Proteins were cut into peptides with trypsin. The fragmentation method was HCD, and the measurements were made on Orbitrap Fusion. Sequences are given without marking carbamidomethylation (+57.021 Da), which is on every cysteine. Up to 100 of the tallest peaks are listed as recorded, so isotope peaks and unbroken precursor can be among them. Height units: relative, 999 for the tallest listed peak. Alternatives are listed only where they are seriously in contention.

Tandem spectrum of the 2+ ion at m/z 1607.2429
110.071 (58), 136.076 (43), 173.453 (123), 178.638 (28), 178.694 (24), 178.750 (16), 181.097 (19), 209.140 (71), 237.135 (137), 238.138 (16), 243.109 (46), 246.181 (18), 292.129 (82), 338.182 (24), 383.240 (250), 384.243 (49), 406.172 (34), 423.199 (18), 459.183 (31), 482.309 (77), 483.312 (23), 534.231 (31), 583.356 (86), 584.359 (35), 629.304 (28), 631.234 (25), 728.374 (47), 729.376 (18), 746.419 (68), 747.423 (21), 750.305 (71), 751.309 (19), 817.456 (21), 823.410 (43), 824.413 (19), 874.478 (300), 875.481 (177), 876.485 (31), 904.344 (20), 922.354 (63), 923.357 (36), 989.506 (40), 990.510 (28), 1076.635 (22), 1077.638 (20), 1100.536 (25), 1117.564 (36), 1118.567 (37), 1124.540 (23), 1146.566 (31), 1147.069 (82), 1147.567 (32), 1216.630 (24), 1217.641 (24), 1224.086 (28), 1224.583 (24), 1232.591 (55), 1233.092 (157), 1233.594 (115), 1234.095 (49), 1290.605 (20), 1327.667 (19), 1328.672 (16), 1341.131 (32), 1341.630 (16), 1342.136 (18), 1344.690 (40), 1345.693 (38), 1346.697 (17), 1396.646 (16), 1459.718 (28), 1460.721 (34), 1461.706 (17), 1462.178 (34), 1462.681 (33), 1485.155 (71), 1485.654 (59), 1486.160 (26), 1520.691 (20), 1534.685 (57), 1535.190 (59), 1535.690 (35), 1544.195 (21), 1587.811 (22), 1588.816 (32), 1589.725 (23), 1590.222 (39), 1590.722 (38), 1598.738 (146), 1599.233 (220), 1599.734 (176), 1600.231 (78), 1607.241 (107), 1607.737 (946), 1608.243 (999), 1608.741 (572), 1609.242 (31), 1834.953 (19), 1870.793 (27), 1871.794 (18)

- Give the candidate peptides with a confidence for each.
  YQNQTDGDGNTGEFVKDQVQDGAYTVHVK
Est. probability: 0.99
Next best: none in contention

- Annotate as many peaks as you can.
  874.478 y8+, 383.240 y3+, 1599.233 p-NH3++ M+1, 875.481 y8+ M+1, 1599.734 p-NH3++ M+2, 1233.092 y23++ M+1, 1598.738 p-NH3++, 237.135 int VH, 1233.594 y23++ M+2, 1607.241 p++, 583.356 y5+, 292.129 b2+, 1147.069 y21++ M+1, 1600.231 p-NH3++ M+3, 482.309 y4+, 209.140 int VH-CO, 750.305 b6+, 746.419 y6+, 922.354 b8+, 110.071 H immonium, 1232.591 y23++, 384.243 y3+ M+1, 1234.095 y23++ M+3, 243.109 int QN, 136.076 Y immonium, 1344.690 y12+, 989.506 y9+, 1345.693 y12+ M+1, 1118.567 y10+ M+1, 923.357 b8+ M+1, 1117.564 y10+, 584.359 y5+ M+1, 406.172 b3+, 1460.721 y13+ M+1, 1588.816 y14+ M+1, 1147.567 y21++ M+2, 534.231 b4+, 1146.566 y21++, 459.183 int NQTD, 876.485 y8+ M+2, 1224.086 y23-NH3++, 1459.718 y13+, 990.510 y9+ M+1, 1100.536 y10-NH3+, 1224.583 y23-NH3++ M+1, 338.182 int TVH, 1217.641 y11+ M+1, 1216.630 y11+, 483.312 y4+ M+1, 1587.811 y14+, 747.423 y6+ M+1, 817.456 y7+, 904.344 b8-H2O+, 1327.667 y12-NH3+, 751.309 b6+ M+1, 246.181 y2+, 1346.697 y12+ M+2, 1328.672 y12-NH3+ M+1, 238.138 int VH M+1

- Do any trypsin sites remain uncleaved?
  1 in total, after K16.

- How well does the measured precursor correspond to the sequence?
  The theoretical m/z is 1607.2396, which gives an error of +2.0 ppm.

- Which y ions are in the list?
  y2, y3, y4, y5, y6, y7, y8, y9, y10, y11, y12, y13, y14, y21 and y23.